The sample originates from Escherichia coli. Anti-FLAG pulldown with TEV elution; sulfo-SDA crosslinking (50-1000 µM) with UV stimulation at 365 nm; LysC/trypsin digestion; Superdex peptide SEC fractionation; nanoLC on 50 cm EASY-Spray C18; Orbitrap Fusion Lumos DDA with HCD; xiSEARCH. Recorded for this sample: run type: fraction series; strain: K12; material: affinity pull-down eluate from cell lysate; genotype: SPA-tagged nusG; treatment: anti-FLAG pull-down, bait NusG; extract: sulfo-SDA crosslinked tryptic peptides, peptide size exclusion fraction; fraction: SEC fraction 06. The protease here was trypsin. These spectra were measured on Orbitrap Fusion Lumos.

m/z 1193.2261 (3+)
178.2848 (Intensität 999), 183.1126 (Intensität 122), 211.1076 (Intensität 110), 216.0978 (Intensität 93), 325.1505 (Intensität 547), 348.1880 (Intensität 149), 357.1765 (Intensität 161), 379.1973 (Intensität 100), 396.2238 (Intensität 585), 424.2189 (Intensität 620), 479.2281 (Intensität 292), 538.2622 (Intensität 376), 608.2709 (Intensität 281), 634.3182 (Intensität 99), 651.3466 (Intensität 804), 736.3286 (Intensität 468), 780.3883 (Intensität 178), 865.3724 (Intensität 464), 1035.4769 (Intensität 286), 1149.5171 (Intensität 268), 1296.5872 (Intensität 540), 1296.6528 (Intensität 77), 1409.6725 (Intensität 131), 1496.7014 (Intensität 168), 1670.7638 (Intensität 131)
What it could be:
- (pyro)-QVNVNLELQQSSQNQVDSSSIFNGIEGAEMSNK 0.99
Calculated monoisotopic mass: 3576.6638 Da; Precursor error: -2.1 ppm; Share of listed intensity explained: 85%; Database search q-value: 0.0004; Species: Escherichia coli; Precursor neutral mass: 3576.656 Da; Order not shown by the fragments: Q1-V2, L8-D17, G24-I25, G27-A28, S31-K33
Fragment ions: 183.1126 -> a2 | 211.1076 -> b2 | 216.0978 -> internal QS | 325.1505 -> b3 | 348.1880 -> y3 | 357.1765 -> internal NLE | 396.2238 -> a4 | 424.2189 -> b4 | 479.2281 -> y4 | 538.2622 -> b5 | 608.2709 -> y5 | 634.3182 -> b6-17 | 651.3466 -> b6 | 736.3286 -> y7 | 780.3883 -> b7 | 865.3724 -> y8 | 1035.4769 -> y10 | 1149.5171 -> y11 | 1296.5872 -> y12 | 1409.6725 -> y13 | 1496.7014 -> y14 | 1670.7638 -> y16